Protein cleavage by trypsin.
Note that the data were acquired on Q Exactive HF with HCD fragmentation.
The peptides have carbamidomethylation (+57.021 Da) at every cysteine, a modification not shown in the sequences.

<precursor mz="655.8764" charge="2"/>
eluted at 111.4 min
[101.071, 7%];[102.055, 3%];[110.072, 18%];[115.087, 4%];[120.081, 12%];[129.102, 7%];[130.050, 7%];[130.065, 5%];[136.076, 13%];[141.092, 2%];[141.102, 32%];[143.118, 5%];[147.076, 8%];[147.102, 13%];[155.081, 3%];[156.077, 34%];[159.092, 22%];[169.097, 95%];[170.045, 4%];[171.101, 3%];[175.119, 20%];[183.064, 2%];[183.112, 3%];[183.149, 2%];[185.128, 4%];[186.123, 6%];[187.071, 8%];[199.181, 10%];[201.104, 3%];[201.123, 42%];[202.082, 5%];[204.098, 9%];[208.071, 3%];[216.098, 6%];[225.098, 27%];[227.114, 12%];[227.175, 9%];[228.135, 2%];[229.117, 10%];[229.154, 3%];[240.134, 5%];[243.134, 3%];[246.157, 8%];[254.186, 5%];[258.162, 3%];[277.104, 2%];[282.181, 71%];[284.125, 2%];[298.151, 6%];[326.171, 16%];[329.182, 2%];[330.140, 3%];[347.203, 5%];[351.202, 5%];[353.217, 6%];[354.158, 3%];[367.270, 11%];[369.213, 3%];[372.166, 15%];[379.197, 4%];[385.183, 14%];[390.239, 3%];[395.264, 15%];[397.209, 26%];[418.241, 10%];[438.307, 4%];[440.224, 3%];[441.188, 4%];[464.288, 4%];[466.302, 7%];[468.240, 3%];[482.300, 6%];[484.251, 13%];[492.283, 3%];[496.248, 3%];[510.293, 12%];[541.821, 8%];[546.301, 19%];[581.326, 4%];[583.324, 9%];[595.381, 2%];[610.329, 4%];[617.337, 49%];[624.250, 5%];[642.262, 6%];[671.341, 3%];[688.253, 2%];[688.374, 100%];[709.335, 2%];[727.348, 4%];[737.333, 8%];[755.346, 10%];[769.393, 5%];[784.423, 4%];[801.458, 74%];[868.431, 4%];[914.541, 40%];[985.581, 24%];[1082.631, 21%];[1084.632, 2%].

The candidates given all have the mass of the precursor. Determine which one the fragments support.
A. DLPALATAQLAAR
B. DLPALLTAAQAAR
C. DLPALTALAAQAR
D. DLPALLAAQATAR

Answer: D

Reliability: 99%
Fragment assignments: 101.071 imm. Q; 141.102 int(PA-CO); 169.097 int(PA); 175.119 y1; 185.128 int(AL); 199.181 int(LL-CO); 201.123 a2; 227.175 int(LL); 229.117 b2; 246.157 y2; 282.181 int(LPA); 326.171 b3; 347.203 y3; 369.213 a4; 379.197 b4-H2O; 395.264 int(LPAL); 397.209 b4; 418.241 y4; 466.302 int(PALLA); 482.300 a5; 492.283 b5-H2O; 510.293 b5; 541.821 y11++; 546.301 y5; 617.337 y6; 688.374 y7; 801.458 y8; 914.541 y9; 985.581 y10; 1082.631 y11